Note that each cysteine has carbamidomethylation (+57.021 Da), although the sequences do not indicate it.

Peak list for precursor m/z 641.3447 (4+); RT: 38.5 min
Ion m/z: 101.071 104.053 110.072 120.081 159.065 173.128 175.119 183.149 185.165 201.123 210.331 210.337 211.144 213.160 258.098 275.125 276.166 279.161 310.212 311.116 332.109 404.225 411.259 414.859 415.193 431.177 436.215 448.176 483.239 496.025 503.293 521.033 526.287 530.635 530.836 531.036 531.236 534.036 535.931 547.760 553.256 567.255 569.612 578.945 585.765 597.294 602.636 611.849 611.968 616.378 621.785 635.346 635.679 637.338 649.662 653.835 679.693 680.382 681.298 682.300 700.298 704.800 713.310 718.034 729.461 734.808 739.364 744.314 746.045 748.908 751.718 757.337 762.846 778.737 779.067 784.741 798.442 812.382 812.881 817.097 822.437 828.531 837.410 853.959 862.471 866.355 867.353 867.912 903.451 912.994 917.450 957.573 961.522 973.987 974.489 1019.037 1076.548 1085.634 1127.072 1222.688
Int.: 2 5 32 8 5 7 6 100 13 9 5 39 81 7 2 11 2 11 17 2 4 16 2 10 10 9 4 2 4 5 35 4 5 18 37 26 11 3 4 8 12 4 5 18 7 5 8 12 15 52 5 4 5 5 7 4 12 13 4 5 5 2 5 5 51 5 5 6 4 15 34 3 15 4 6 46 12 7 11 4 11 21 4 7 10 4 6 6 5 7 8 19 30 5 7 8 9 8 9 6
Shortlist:
1. PLVTDDPTQVHHHQEVILVQTR	high
Molecular formula: C112H180N34O35
Theoretical neutral mass: 2561.3350 Da
Error: +5.7 ppm
Explained intensity: 68%
From protein: Transcriptional repressor protein YY1 (YY1, P25490)
Taxon: Homo sapiens
Precursor neutral mass: 2561.350 Da
Peak annotations: 175.12 -> y1+, 276.17 -> y2+, 404.23 -> y3+, 503.29 -> y4+, 616.38 -> y5+, 729.46 -> y6+, 828.53 -> y7+, 957.57 -> y8+, 1085.63 -> y9+, 1222.69 -> y10+, 611.85 -> y10++, 680.38 -> y11++, 748.91 -> y12++, 798.44 -> y13++, 862.47 -> y14++, 912.99 -> y15++, 961.52 -> y16++, 1019.04 -> y17++, 679.69 -> y17+++, 1076.55 -> y18++, 718.03 -> y18+++, 1127.07 -> y19++, 751.72 -> y19+++, 784.74 -> y20+++, 822.44 -> y21+++, 211.14 -> b2+, 310.21 -> b3+, 411.26 -> b4+, 526.29 -> b5+, 739.36 -> b13++, 535.93 -> b14+++, 867.91 -> b15++, 578.95 -> b15+++, 917.45 -> b16++, 611.97 -> b16+++, 973.99 -> b17++, 649.66 -> b17+++, 853.96 -> y14-NH3++, 183.15 -> a2+, 173.13 -> int. VT-CO, 185.17 -> int. LV-CO, 201.12 -> int. VT, 213.16 -> int. LV, 275.13 -> int. HH, 332.11 -> int. TDD, 431.18 -> int. VTDD, 101.07 -> imm(Q), 110.07 -> imm(H), 974.49 -> b17++ 13C

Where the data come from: The sample is from Homo sapiens. Recorded for this sample: strain: U2OS; material: cells; extract: SUMO-modified peptides enriched; method: Q Exactive HF, fractionated; fraction: fraction 4. Fragmentation mode: HCD.